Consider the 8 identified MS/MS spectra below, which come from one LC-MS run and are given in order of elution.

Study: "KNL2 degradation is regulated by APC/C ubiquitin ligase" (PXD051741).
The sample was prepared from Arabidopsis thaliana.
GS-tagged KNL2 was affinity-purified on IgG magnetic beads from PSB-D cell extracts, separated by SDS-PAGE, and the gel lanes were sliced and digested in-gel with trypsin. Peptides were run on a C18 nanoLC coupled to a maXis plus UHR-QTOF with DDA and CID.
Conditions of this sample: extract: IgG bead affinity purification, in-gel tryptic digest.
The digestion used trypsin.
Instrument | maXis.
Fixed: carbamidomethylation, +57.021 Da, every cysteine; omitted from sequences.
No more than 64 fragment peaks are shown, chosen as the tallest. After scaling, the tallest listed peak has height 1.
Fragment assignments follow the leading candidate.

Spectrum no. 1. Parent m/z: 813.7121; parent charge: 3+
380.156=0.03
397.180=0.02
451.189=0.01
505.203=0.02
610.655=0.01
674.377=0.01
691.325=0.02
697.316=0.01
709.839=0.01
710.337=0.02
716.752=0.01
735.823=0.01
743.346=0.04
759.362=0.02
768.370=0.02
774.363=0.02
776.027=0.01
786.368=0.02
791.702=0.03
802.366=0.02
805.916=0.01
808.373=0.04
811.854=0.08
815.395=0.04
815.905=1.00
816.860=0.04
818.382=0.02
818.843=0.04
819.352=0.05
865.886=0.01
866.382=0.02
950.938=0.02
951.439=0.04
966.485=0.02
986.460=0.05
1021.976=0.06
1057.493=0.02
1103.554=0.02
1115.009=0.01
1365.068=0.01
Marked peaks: 786.368 y6; 735.823 y13²⁺; 865.886 y15²⁺; 950.938 y17²⁺; 986.460 y18²⁺; 1021.976 y19²⁺; 1057.493 y20²⁺; 743.346 y21³⁺; 397.180 b4; 380.156 b4-NH3; 451.189 b5-NH3; 818.382 b17-H2O²⁺; 866.382 y15²⁺ isotope
Candidates, best first:
1. NPNAAAAVLM[+15.9949]GHNTSTSQAM[+15.9949]HQR 90%
Bonds covered: 8 of 22 | Residues whose order the peaks leave open: N1-P2, A7-V8, L9-M10, G11-S17, Q18-R23

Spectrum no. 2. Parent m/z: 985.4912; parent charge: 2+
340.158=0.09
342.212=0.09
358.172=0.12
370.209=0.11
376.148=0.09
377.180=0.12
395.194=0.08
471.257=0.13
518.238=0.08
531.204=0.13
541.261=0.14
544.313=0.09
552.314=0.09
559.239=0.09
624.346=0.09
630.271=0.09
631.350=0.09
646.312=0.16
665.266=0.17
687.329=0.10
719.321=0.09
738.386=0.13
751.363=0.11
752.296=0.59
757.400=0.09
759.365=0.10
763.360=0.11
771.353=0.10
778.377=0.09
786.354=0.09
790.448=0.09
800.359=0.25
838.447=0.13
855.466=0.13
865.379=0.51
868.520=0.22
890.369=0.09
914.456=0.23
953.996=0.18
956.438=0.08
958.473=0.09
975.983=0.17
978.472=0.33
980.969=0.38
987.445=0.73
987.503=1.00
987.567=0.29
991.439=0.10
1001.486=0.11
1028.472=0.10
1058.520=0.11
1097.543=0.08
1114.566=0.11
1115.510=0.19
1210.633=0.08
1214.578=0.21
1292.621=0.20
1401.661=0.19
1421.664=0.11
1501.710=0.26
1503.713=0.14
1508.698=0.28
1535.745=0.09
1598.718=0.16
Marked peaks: 1028.472 y9; 1115.510 y10; 1214.578 y11; 1501.710 y13; 751.363 y13²⁺; 370.209 b4; 855.466 b8; 552.314 b6-H2O; 738.386 b7-H2O; 838.447 b8-NH3; 1421.664 b13-NH3; 342.212 a4
Candidates, best first:
1. AGQIVTWVSDPM[+15.9949]HGNTIK 90%
Bonds covered: 5 of 17 | Residues whose order the peaks leave open: A1-I4, T6-W7, D10-K18

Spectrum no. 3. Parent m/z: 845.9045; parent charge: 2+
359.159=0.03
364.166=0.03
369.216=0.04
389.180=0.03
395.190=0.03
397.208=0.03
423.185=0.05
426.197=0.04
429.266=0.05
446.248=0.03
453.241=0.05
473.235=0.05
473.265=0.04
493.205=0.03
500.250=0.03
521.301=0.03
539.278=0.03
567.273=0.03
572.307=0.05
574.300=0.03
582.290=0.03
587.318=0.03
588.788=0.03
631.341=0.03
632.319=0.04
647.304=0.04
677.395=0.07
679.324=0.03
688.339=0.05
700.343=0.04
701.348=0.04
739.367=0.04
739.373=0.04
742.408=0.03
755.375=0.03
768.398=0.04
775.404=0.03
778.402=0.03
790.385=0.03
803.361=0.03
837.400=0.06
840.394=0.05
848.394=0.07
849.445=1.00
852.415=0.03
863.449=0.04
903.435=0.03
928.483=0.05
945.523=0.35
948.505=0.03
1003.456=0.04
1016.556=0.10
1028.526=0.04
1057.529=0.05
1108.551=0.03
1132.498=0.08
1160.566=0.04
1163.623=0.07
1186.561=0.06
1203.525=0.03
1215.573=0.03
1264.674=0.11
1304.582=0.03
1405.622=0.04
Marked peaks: 473.235 y5; 742.408 y8; 928.483 y9; 1057.529 y10; 1186.561 y11; 837.400 prec-NH3²⁺
Candidates, best first:
1. QTQFEEWGVIGGPDK 90%
Bonds covered: 5 of 14 | Residues whose order the peaks leave open: Q1-F4, G8-I10, G11-K15

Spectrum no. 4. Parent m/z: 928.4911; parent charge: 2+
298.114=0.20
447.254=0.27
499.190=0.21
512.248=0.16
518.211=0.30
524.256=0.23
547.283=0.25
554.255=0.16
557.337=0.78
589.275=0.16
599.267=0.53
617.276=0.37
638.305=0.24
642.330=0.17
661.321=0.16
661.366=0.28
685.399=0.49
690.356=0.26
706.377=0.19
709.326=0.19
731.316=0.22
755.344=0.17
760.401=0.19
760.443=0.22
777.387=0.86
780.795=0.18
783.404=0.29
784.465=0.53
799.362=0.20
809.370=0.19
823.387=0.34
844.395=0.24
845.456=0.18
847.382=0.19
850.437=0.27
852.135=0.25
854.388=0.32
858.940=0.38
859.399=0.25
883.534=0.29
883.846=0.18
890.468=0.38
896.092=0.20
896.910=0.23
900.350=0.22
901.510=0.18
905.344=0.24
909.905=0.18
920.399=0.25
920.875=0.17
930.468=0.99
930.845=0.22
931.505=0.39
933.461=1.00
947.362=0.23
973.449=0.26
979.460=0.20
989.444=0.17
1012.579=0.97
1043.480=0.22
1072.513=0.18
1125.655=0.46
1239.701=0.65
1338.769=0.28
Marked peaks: 557.337 y5; 685.399 y6; 784.465 y7; 883.534 y8; 1012.579 y9; 1125.655 y10; 1239.701 y11; 1338.769 y12; 518.211 b5; 617.276 b6; 731.316 b7; 844.395 b8; 973.449 b9; 1072.513 b10; 661.366 y12-NH3²⁺; 599.267 b6-H2O
Candidates, best first:
1. ASETEVNLEVVQPLTAR 99%
Bonds covered: 8 of 16 | Residues whose order the peaks leave open: A1-E5, P13-R17

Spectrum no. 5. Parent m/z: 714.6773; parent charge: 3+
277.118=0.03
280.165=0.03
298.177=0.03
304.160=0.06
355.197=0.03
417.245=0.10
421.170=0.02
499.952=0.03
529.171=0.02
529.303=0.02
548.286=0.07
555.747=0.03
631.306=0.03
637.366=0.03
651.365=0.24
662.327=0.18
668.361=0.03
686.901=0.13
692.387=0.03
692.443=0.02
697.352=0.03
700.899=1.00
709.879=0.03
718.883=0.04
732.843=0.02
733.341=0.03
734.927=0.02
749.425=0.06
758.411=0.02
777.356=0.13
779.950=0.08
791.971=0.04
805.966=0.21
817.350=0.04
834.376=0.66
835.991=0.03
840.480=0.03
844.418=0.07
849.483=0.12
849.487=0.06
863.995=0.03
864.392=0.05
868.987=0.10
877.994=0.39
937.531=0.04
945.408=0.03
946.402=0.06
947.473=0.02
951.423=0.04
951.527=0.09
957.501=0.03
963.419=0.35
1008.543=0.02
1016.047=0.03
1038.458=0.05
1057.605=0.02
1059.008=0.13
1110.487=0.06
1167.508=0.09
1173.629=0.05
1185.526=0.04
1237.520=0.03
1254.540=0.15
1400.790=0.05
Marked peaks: 662.327 y6; 777.356 y7; 864.392 y8; 951.423 y9; 1038.458 y10; 1185.526 y11; 697.352 b6; 844.418 b7; 957.501 b8; 1167.508 y11-H2O; 631.306 b11-NH3²⁺
Candidates, best first:
1. DLKPENFLFSSSDEDASLK 90%
Bonds covered: 8 of 18 | Residues whose order the peaks leave open: D1-N6, E14-K19

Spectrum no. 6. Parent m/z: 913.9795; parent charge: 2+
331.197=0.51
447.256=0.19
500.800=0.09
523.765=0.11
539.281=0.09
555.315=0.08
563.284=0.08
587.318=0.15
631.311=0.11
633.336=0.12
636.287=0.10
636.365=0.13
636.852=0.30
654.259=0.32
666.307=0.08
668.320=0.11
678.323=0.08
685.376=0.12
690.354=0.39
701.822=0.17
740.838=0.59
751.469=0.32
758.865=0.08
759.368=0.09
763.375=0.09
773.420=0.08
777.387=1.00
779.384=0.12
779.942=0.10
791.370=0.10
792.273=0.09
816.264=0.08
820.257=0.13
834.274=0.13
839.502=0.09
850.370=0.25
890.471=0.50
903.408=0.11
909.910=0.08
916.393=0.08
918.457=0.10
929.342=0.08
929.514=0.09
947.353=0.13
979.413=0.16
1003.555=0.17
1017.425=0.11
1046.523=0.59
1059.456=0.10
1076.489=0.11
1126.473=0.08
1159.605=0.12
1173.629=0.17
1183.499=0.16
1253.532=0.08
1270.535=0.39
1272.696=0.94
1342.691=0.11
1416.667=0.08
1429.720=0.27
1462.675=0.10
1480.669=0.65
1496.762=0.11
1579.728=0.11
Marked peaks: 331.197 y3; 751.469 y7; 1342.691 y12; 1429.720 y13; 1076.489 b10; 1496.762 b14; 539.281 b6-NH3; 668.320 b7-NH3; 1059.456 b10-NH3
Candidates, best first:
1. GNLLSAEDFEPPLIPSK 90%
Bonds covered: 4 of 16 | Residues whose order the peaks leave open: G1-L4, A6-E10, P11-I14, P15-K17

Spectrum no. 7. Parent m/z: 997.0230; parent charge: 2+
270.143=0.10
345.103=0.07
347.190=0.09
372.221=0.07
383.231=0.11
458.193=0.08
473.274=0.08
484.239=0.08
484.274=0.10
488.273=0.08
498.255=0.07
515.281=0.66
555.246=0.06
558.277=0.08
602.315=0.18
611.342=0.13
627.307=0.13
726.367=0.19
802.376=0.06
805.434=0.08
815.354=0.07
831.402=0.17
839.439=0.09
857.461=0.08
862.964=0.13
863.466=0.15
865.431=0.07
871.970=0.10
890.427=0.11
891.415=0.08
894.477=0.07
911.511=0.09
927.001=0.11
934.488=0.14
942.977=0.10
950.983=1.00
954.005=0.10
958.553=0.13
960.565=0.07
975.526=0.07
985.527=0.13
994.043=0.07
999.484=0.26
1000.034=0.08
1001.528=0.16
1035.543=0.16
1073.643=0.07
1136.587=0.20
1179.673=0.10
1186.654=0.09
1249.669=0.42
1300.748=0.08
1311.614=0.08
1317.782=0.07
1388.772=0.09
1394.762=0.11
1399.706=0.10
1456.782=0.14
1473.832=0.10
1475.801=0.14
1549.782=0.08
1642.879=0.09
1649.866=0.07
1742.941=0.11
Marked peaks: 934.488 y8; 1035.543 y9; 1136.587 y10; 1249.669 y11; 1649.866 y15; 558.277 b5; 857.461 b8; 726.367 b7-H2O
Candidates, best first:
1. LTEVDSVLTTGEIM[+15.9949]DLIK 90%
Bonds covered: 6 of 17 | Residues whose order the peaks leave open: L1-E3, V4-D5, S6-V7, G11-K18

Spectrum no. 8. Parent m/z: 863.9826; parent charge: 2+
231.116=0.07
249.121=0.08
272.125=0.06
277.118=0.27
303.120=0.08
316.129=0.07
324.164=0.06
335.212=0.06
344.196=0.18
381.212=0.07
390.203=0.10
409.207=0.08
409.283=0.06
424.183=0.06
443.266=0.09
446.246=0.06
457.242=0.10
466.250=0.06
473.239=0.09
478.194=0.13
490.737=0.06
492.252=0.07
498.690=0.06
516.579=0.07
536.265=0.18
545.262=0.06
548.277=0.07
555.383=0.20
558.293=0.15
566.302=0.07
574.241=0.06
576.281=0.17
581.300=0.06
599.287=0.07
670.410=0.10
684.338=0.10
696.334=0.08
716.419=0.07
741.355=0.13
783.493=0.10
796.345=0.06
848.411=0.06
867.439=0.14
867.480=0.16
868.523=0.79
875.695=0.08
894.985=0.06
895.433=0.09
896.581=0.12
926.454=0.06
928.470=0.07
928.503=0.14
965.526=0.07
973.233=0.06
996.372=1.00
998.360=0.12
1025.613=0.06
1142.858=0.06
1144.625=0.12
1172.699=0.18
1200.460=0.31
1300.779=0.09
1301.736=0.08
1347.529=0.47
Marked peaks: 555.383 y5; 670.410 y6; 783.493 y7; 896.581 y8; 1025.613 y9; 1172.699 y10; 409.207 b4-H2O; 684.338 b6-H2O; 926.454 b8-H2O
Candidates, best first:
1. EPSLQFELLDPVLVK 90%
Bonds covered: 6 of 14 | Residues whose order the peaks leave open: E1-Q5, P11-K15